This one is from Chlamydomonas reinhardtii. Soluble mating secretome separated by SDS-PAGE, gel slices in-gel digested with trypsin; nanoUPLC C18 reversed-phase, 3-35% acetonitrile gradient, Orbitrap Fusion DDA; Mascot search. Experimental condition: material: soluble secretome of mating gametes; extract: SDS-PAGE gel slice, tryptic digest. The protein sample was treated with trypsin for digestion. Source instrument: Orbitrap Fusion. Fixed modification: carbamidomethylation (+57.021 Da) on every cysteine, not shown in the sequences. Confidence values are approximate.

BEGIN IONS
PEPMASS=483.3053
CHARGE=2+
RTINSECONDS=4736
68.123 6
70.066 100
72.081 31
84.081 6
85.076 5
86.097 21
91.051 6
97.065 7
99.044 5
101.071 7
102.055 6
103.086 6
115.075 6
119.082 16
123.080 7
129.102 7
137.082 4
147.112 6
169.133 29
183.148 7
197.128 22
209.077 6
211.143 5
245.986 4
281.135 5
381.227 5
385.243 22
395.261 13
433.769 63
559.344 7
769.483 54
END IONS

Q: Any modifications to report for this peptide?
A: No reportable modification.

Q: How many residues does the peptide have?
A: 9 amino acid residues.

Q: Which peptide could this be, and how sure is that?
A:
  VPPLLAVEK, secure, 98%

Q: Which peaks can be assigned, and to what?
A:
m/z 70.066: imm. P
m/z 72.081: imm. V
m/z 84.081: imm. K-NH3
m/z 86.097: imm. L/I
m/z 102.055: imm. E
m/z 129.102: y1-H2O
m/z 147.112: y1
m/z 169.133: a2
m/z 183.148: int PL-CO
m/z 197.128: b2
m/z 211.143: int PL
m/z 385.243: y7(2+)
m/z 395.261: int PLLA
m/z 433.769: y8(2+)
m/z 559.344: y5
m/z 769.483: y7

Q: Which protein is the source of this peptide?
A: SPOC domain-containing protein (CHLRE_03g155850v5, A0A2K3DW05), residues 268 to 276.